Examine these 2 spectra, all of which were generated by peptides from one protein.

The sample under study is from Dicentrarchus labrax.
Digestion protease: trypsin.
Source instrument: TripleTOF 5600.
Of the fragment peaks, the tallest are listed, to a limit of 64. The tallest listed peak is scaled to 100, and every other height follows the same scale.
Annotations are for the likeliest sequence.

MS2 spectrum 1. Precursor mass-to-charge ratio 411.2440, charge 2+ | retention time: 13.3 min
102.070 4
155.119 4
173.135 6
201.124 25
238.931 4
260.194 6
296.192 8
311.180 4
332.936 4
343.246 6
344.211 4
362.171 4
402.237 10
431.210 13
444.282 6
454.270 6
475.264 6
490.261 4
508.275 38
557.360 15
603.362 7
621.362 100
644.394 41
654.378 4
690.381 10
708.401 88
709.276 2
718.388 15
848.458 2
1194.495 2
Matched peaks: y2 at 260.19, y4 at 508.28, y5 at 621.36, y5++ at 311.18, y6 at 708.40, b2 at 201.12, y4-CH4SO at 444.28, y4-H2O at 490.26, y5-CH4SO at 557.36, y5-H2O at 603.36, y6-CH4SO at 644.39, y6-H2O at 690.38, b3-H2O at 296.19, p-H2O++ at 402.24, internal LTM(+15.99) at 362.17
Sequence: LSLTM(+15.99)LK
Confidence: 0.90

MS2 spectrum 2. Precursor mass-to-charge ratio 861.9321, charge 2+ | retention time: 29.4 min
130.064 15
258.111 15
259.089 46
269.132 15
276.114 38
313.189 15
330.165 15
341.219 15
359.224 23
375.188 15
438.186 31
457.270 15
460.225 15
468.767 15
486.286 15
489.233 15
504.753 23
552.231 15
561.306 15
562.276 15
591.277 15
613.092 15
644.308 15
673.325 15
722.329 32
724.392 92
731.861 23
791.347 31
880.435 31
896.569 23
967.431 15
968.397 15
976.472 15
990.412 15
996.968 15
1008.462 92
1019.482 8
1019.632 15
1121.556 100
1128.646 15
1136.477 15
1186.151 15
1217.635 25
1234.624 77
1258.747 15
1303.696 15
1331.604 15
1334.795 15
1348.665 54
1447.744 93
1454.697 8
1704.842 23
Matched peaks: y2 at 276.11, y3 at 375.19, y4 at 489.23, b3 at 438.19, b4 at 552.23, b6 at 722.33, b9 at 1008.46, b10 at 1121.56, b11 at 1234.62, b12 at 1348.67, b13 at 1447.74, y2-H2O at 258.11, y2-NH3 at 259.09, b7-H2O at 791.35, internal AQI at 313.19, internal ILN at 341.22
Sequence: NWHNGLSAQILNVQE
Confidence: 0.99

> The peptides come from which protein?
LIM domain binding 3b (ldb3b, A0A8C4IDL8).

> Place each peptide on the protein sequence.
LSLTMLK (77-83), NWHNGLSAQILNVQE (277-291).

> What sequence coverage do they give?
The peptides include 22 of the 291 residues of the protein (8%).